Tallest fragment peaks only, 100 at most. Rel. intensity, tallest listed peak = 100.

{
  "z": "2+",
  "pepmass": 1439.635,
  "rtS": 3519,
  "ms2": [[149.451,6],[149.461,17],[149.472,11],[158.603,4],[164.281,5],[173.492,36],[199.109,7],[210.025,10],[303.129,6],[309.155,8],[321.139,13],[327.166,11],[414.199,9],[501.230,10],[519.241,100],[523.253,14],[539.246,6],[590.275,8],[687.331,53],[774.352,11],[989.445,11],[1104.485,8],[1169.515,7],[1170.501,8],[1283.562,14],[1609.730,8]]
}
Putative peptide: GVGTPEPTNSAEEPEHAAN(+0.98)GSASPAPTQSS, probability 0.85 / something unlisted, probability 0.15
Formula: C117H180N34O51; Calculated monoisotopic mass: 2877.2537 Da; Matched intensity: 72%; Bond coverage: 9 of 29; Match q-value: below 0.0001; Precursor neutral mass: 2877.255 Da
Annotated peaks: int TP at 199.11 | y_3-H2O at 303.13 | int PTQ-H2O at 309.16 | y_3 at 321.14 | int PTQ at 327.17 | int PTQS at 414.20 | y_5-H2O at 501.23 | y_5 at 519.24 | b_6-H2O at 523.25 | int PEPTN at 539.25 | y_6 at 590.28 | y_7 at 687.33 | y_8 at 774.35 | y_11 at 989.45 | y_12 at 1104.49 | y_24(2+) at 1169.52 | y_17 at 1609.73

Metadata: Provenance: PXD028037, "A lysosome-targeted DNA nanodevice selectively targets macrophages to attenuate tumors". The biological material was derived from Mus musculus. The protein sample was treated with trypsin for digestion. MS/MS on Orbitrap Fusion Lumos, fragmentation by HCD.